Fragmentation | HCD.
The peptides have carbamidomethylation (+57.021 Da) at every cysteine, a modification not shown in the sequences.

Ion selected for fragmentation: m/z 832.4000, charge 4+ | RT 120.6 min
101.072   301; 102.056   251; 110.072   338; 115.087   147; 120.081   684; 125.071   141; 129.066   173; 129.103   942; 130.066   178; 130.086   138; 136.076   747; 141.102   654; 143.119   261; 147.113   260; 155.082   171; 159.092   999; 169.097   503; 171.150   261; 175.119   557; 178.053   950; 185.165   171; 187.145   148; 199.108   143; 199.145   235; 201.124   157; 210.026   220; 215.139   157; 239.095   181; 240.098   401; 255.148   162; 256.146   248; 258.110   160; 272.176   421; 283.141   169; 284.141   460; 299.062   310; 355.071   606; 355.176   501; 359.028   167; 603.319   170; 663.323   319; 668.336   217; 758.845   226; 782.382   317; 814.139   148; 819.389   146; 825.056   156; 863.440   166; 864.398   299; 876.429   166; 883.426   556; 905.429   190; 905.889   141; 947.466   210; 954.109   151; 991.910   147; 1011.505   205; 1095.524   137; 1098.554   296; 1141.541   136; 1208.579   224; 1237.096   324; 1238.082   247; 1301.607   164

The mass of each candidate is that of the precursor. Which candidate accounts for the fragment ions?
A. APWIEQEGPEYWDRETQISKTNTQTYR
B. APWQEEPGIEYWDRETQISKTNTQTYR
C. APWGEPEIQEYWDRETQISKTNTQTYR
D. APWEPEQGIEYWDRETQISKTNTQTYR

APWIEQEGPEYWDRETQISKTNTQTYR, listed as A. Matched b and y ions by option: 14 for A, 10 for B, 10 for C and 10 for D.

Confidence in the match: 99%
Marked peaks: y1 = 175.119 | y5 = 668.336 | y6 = 782.382 | y7 = 883.426 | y8 = 1011.505 | y9 = 1098.554 | y14^2 = 863.440 | y17^2 = 1095.524 | y19^2 = 1208.579 | y20^2 = 1237.096 | y20^3 = 825.056 | y21^2 = 1301.607 | b2 = 169.097 | b3 = 355.176 | a2 = 141.102 | imm. Q = 101.072 | imm. E = 102.056 | imm. Y = 136.076 | imm. W = 159.092